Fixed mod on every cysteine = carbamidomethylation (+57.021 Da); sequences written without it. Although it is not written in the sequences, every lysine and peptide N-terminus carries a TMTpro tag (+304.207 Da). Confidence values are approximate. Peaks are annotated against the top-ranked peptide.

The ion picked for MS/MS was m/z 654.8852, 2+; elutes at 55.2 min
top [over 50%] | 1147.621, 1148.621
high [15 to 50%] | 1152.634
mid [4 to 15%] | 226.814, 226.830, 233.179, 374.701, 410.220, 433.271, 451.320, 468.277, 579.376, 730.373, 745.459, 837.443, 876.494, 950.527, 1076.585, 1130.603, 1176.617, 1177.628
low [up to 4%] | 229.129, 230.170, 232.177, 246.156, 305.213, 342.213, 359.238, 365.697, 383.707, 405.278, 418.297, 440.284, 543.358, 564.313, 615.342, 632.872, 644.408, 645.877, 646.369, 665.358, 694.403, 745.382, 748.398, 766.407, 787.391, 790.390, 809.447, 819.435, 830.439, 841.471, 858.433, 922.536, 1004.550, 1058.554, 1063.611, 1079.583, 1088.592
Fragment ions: y2 +AR = 246.156, y3 +I = 359.238, y5 +AI = 543.358, y6 +T = 644.408, y7 +T = 745.459, y8 +M = 876.494, b1 +Q = 433.271, b2 +M = 564.313, b3 +T = 665.358, b4 +T = 766.407, b5 +A = 837.443, b6 +I = 950.527, b7 +I = 1063.611, y2-NH3 = 229.129, y3-NH3 = 342.213, b4-H2O = 748.398, b5-H2O = 819.435, a1 = 405.278, a5 = 809.447, a6 = 922.536, precursor-H2O 2+ = 645.877, precursor-NH3 2+ = 646.369, whole tag = 305.213
Best candidate: QMTTAIIAR, probability 0.99
PTMs: only the fixed ones
Theoretical neutral mass: 1307.7556 Da
Backbone bonds with an ion: 7 of 8
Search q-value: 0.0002
Neutral mass: 1307.756 Da

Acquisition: Proteolysis was carried out with trypsin. The spectra were recorded on Orbitrap Fusion Lumos.